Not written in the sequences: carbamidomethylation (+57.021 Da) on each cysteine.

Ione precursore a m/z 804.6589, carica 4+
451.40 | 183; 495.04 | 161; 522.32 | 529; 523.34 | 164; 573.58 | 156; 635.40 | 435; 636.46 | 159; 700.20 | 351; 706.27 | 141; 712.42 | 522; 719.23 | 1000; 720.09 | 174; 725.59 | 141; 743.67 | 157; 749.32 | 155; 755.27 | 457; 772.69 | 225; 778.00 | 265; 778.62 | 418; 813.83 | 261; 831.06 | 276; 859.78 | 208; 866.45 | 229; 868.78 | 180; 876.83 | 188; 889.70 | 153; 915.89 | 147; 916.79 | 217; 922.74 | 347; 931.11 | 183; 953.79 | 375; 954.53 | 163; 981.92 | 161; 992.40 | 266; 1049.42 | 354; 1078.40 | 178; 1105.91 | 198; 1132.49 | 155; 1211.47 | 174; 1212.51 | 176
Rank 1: NS[+27.9949]KPVHTTILNPHIHLMGDESACIAYIR (prob. 0.25); alternatively [+27.9949]-NSKPVHTTILNPHIHLMGDESACIAYIR (prob. 0.20); alternatively NSKPVHT[+27.9949]TILNPHIHLMGDESACIAYIR (prob. 0.15); alternatively NSKPVHTT[+27.9949]ILNPHIHLMGDESACIAYIR (prob. 0.10); alternatively something else (prob. 0.30)
The fragments leave the site open.
Ion assignments (best match): y3 451.40, y4 522.32, y4 isotope 523.34, b15^3+ 573.58, y5 635.40, y5 isotope 636.46, b19^3+ 712.42, b20^3+ 755.27, b15^2+ 859.78, y7 866.45, b25^3+ 922.74, y25^3+ 953.79, b17^2+ 981.92, y17^2+ 992.40, y18^2+ 1049.42, y19^2+ 1105.91, b20^2+ 1132.49, b22^2+ 1211.47, y21^2+ 1212.51

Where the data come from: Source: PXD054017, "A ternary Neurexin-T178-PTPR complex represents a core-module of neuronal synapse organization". Species in the dataset: Mus musculus and Rattus norvegicus. Experimental condition: material: brain membrane fraction; treatment: control IgG affinity purification; method: Orbitrap Elite, CID top10. enzyme=trypsin. Fragmented using CID. MS2 resolution: low (0.5 m/z tolerance).